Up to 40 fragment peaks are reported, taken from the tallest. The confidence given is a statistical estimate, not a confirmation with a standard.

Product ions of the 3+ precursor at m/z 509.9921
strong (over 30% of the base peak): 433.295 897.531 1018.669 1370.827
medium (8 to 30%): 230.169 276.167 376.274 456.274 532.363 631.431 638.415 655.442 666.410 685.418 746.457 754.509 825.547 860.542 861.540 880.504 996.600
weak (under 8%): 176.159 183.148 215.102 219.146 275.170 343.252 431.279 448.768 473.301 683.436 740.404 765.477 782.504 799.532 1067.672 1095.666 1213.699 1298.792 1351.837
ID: [TMT6plex]-SRPIVDVVGK[TMT6plex] (confidence 0.99)
Elemental formula: C63[13C]8H124N16[15N]2O18
Theoretical neutral mass: 1526.9550 Da
Precursor mass error: -0.4 ppm
Intensity explained: 56%
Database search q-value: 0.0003
Source protein: Integrin alpha-2 domain-containing protein (NEMVEDRAFT_v1g196726, A7RG71)
Measured neutral mass: 1526.954 Da
Residues whose order the peaks leave open: S1-R2, P3-I4
Peaks accounted for: 215.102 [int. VD], 230.169 [whole tag], 376.274 [y1], 433.295 [y2], 456.274 [b2-NH3], 473.301 [b2], 532.363 [y3], 631.431 [y4], 655.442 [a4], 666.410 [b4-NH3], 683.436 [b4], 746.457 [y5], 754.509 [a5], 765.477 [b5-NH3], 782.504 [b5], 880.504 [b6-NH3], 897.531 [b6], 996.600 [b7], 1067.672 [a8], 1095.666 [b8]

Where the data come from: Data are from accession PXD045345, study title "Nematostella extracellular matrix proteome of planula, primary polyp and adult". The sample material stems from Nematostella vectensis. Recorded for this sample: material: decellularized mesoglea (extracellular matrix). Cleaved with trypsin. Instrument: Q Exactive.